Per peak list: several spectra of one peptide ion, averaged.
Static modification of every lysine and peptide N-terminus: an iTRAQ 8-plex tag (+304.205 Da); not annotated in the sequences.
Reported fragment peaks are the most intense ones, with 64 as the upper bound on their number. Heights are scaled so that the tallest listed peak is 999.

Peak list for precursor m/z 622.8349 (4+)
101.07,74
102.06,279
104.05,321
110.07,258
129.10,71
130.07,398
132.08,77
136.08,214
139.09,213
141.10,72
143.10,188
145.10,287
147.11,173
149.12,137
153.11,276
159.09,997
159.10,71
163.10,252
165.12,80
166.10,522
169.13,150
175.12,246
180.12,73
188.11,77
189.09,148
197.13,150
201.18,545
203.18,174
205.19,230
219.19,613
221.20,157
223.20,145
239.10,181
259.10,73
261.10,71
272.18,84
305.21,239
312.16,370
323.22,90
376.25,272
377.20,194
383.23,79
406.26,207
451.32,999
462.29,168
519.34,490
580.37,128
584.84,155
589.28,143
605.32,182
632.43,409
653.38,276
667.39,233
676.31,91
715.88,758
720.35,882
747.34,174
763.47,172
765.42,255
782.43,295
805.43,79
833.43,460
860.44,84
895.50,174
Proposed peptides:
#1 ANDDLLNSFWLLDSEK | secure, 99%
Chemical formula: C98[13C]14H174N26[15N]2O35
From protein: Autonomous glycyl radical cofactor (grcA, P68066)
Taxon: Escherichia coli
Order not fixed by the main ion series: N2-D3, L6-L11
Peak annotations:
451.32,y1
580.37,y2
667.39,y3
782.43,y4
895.50,y5
376.25,b1
605.32,b3
720.35,b4
833.43,b5
462.29,a2
805.43,a5
102.06,E immonium
159.09,W immonium
305.21,whole tag

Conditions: Organism: Escherichia coli. Precursors were fragmented using HCD.